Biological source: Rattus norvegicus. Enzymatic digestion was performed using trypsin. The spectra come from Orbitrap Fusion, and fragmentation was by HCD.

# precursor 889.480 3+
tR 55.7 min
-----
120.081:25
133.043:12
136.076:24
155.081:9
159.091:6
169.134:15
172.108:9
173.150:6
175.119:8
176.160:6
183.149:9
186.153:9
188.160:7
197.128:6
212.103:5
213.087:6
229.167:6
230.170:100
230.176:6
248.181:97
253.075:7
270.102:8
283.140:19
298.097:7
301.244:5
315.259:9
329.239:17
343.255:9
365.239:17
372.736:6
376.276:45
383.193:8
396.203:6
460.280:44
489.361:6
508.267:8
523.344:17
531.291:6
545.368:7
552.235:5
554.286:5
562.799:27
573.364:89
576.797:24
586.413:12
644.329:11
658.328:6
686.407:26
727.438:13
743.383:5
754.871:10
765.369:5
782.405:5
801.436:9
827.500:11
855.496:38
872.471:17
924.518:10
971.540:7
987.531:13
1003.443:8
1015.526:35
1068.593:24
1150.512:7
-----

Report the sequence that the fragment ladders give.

Precursor m/z 889.480, charge 3+, neutral mass 2665.418 Da.

In the y series, reading runs from the C-terminus and begins at water plus a proton (19.018):
y1 376.276: +357.258 = K(+229.16)
y2 523.344: +147.068 = F
y3 686.407: +163.063 = Y
y4 801.436: +115.029 = D
y5 872.471: +71.035 = A
y6 971.540: +99.069 = V
y7 1068.593: +97.053 = P
Spacing between the final y ion and MH+: 1597.83 = unidentified residues

b ions: N-terminus first, starting mass one proton (1.007):
b1 329.239: +328.232 = V with the terminal +229.16
b2 460.280: +131.041 = M
b3 573.364: +113.084 = L/I
b5 727.438: +154.074 = possibly G + P
b6 855.496: +128.058 = Q
b7 1015.526: +160.030 = C(+57.02)

b 1015.526 plus y 1068.593 differs from the neutral mass plus two protons by 583.31 = unidentified residues

What the steps support is [TMT6plex]-VML<gap 154.074>QC[Carbamidomethyl]<gap 583.31>PVADYFK[TMT6plex]; they leave the rest open. Read L as L or I.

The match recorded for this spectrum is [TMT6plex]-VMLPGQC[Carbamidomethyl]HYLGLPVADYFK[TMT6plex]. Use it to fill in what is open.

PG weighs 154.074, for the gap of 154.074.
HYLGL weighs 583.312, for the gap of 583.31.
Whole peptide: calculated 2665.417 Da, measured 2665.418.

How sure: very high
Peak labels:
376.276	y1
523.344	y2
686.407	y3
801.436	y4
872.471	y5
971.540	y6
1068.593	y7
329.239	b1
460.280	b2
573.364	b3
727.438	b5
855.496	b6
1015.526	b7
576.797	b8^2+
658.328	b9^2+
743.383	b11^2+
301.244	a1
545.368	a3
827.500	a6
987.531	a7
155.081	internal PG
169.134	internal PV-28
197.128	internal PV
270.102	internal C[Carbamidomethyl]H-28
283.140	internal PGQ
298.097	internal C[Carbamidomethyl]H
383.193	internal PVAD
120.081	imm(F)
133.043	imm(C(cam))
136.076	imm(Y)
230.170	cleaved tag